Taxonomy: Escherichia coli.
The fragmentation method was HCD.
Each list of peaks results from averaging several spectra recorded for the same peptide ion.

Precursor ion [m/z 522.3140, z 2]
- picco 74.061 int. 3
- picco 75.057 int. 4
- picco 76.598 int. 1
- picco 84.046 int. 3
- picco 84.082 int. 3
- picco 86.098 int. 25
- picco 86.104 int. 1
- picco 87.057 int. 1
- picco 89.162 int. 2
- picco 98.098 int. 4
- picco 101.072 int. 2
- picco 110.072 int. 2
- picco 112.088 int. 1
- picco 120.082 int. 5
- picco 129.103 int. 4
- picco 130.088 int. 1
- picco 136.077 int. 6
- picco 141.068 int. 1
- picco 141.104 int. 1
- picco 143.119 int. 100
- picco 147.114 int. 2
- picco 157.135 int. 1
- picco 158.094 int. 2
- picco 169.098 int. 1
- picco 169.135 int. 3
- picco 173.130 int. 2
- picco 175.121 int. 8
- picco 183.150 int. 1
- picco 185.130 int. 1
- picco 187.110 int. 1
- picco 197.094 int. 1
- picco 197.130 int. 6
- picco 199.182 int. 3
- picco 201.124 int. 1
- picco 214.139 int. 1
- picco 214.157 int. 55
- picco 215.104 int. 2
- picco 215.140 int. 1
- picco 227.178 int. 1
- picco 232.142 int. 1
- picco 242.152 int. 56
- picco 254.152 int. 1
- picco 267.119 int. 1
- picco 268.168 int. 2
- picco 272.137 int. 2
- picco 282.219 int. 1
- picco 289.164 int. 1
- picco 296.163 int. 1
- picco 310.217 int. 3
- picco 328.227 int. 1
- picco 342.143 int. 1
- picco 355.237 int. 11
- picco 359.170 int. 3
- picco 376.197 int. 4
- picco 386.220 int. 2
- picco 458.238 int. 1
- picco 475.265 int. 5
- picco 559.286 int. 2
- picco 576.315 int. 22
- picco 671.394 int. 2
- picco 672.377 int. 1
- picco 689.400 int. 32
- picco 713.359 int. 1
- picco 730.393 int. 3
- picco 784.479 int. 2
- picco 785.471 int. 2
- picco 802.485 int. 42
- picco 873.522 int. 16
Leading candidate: (cam)-IAILTVSNR
Probability: 0.99
Modified residues: carbamidomethylation on the N-terminus
Share of listed intensity explained: 86%
Backbone bonds with an ion: 8 of 8
Source protein: Molybdenum cofactor biosynthesis protein B (moaB, P0AEZ9)
Residues: 13-21
Protein's organism: Escherichia coli
Order not shown by the fragments: none
What each peak is: {"imm T": 74.06, "imm L/I": 86.10, "imm N": 87.06, "imm R-NH3": 112.09, "a1": 143.12, "int AI-CO": 157.14, "y1-NH3": 158.09, "int VS-H2O": 169.10, "int TV-CO": 173.13, "y1": 175.12, "int AI": 185.13, "int VS": 187.11, "int LT-H2O": 197.13, "int IL-CO": 199.18, "int TV": 201.12, "a2": 214.16, "int LT": 215.14, "int IL": 227.18, "b2": 242.15, "y2-NH3": 272.14, "y2": 289.16, "int ILT-H2O": 310.22, "int ILT": 328.23, "b3": 355.24, "y3-NH3": 359.17, "y3": 376.20, "y4-NH3": 458.24, "y4": 475.27, "y5-NH3": 559.29, "y5": 576.32, "y6-H2O": 671.39, "y6-NH3": 672.38, "y6": 689.40, "y7-H2O": 784.48, "y7-H2O 13C": 785.47, "y7": 802.49, "y8": 873.52}